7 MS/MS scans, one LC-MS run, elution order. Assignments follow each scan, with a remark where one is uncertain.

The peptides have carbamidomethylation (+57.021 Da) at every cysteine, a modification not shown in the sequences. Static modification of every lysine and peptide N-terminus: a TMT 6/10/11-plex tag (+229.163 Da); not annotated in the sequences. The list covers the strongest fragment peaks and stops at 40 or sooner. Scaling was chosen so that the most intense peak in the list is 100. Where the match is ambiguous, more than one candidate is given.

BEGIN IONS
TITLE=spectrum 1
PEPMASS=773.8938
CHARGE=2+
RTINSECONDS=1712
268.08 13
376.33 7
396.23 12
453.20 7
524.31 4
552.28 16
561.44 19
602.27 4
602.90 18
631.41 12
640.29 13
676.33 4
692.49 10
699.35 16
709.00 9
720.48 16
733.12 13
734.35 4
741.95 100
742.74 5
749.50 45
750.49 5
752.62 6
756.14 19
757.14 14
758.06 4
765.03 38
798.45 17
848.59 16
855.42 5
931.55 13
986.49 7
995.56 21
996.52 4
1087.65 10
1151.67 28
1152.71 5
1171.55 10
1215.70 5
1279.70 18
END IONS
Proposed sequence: unidentified
Observed mass: 1545.773 Da

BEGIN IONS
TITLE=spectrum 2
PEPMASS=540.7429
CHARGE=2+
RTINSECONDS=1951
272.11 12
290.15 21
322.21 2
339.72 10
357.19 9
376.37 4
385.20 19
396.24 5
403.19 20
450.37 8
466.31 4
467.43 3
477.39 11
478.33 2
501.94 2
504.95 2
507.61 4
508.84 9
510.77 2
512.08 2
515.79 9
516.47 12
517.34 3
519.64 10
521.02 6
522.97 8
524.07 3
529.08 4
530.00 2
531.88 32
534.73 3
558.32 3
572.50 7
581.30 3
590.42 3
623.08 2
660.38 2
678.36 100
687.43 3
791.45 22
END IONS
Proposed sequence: none found
Observed mass: 1079.471 Da

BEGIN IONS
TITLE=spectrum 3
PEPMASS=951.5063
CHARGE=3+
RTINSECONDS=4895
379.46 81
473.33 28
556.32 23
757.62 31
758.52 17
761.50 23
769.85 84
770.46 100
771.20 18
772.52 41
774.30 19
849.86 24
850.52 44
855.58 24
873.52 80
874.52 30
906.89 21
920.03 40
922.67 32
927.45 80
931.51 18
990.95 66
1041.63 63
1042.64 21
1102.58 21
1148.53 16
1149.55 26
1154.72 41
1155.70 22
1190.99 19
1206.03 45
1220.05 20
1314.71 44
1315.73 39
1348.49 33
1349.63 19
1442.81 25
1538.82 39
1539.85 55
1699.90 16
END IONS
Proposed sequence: no reliable match
Observed mass: 2851.497 Da

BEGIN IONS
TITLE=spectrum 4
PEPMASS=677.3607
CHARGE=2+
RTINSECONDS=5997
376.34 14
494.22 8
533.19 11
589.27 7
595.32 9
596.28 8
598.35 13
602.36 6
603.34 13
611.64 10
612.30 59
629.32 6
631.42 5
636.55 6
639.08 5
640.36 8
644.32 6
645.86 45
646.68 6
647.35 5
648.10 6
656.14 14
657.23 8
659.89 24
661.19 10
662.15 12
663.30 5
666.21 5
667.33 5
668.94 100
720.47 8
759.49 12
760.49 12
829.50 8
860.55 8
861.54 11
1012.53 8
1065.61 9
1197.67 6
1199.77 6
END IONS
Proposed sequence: LTSEVTGM(ox)GTL
Match probability: 40%
Observed mass: 1352.707 Da
Explained peaks:
y5+ 494.22
y6+ 595.32
b5+ 759.49
b6+ 860.55

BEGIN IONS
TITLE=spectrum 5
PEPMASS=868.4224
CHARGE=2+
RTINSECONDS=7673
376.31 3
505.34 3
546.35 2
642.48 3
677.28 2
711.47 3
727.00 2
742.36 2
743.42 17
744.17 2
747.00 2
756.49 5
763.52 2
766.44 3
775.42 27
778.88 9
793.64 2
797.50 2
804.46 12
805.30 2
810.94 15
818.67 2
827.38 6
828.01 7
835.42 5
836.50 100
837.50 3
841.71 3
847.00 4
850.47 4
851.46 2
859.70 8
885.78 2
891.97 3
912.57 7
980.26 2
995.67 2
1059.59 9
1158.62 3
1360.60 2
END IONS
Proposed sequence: unassigned
Observed mass: 1734.830 Da

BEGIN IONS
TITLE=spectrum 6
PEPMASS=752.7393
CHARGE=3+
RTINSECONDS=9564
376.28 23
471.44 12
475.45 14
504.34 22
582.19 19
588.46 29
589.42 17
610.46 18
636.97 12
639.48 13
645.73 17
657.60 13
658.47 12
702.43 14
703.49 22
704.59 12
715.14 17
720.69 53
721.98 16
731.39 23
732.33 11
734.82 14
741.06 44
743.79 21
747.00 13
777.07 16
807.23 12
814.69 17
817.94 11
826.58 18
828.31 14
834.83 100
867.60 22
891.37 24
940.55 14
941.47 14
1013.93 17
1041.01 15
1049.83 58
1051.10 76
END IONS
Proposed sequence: not identified
Observed mass: 2255.196 Da

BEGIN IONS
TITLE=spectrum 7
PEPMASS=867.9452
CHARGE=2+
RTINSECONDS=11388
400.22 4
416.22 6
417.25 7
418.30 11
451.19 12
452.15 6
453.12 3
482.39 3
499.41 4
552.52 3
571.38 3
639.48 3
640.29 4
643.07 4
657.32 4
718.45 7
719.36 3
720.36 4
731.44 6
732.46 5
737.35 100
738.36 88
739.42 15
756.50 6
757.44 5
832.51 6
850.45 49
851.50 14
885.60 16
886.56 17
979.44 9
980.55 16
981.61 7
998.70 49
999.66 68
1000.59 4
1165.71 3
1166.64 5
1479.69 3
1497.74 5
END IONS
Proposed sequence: unidentified
Observed mass: 1733.876 Da

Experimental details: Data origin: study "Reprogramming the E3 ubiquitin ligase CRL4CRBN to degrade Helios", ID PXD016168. The sample analysed here came from Homo sapiens. Sample conditions: run type: fraction series; strain: Jurkat; material: cells; health: T-cell acute lymphoblastic leukemia cell line; time: 4 hours; tmt channels: vehicle (DMSO) x3, ALV1 1 µM, ALV2 1 µM; fraction: 8. Enzyme used for proteolysis: trypsin. Instrument and fragmentation method: Orbitrap Fusion Lumos, CID. The fragment scans are low resolution (about ±0.5 m/z).